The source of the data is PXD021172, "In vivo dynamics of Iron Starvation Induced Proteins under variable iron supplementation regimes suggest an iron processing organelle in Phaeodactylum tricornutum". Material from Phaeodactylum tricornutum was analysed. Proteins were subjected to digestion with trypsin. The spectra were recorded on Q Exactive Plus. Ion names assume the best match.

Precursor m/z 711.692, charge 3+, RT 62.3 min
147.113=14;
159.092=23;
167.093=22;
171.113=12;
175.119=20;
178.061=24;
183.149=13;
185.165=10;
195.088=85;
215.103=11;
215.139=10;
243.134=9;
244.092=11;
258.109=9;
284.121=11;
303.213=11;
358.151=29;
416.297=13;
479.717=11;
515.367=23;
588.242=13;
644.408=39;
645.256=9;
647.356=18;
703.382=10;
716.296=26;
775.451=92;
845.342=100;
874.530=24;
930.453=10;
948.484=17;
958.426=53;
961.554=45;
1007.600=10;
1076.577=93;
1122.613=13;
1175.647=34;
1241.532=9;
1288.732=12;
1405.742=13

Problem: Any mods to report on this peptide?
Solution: No, there is none to report.

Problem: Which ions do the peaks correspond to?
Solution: 147.11 -> y1 +K, 303.21 -> y2 +R, 416.30 -> y3 +I, 515.37 -> y4 +V, 644.41 -> y5 +E, 775.45 -> y6 +M, 961.55 -> y8 +SV, 1076.58 -> y9 +D, 1175.65 -> y10 +V, 1288.73 -> y11 +L, 195.09 -> b2 +GH, 358.15 -> b3 +Y, 588.24 -> b5 +TE, 645.26 -> b6 +G, 716.30 -> b7 +A, 845.34 -> b8 +E, 958.43 -> b9 +L, 479.72 -> b9++, 1241.53 -> b12-H2O, 167.09 -> a2, 215.10 -> int(VD), 215.14 -> int(EL-CO), 243.13 -> int(EL), 258.11 -> int(EGA)

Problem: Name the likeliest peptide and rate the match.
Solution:
- GHYTEGAELVDSVMEVIRK	0.99

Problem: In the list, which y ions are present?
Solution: y1, y2, y3, y4, y5, y6, y8, y9, y10 and y11.

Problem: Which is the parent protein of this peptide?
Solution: Tubulin beta chain (PTTT1_LOCUS7008, A0A8J9X3H8), residues 82 to 100; number of other genes with the same peptide: 1.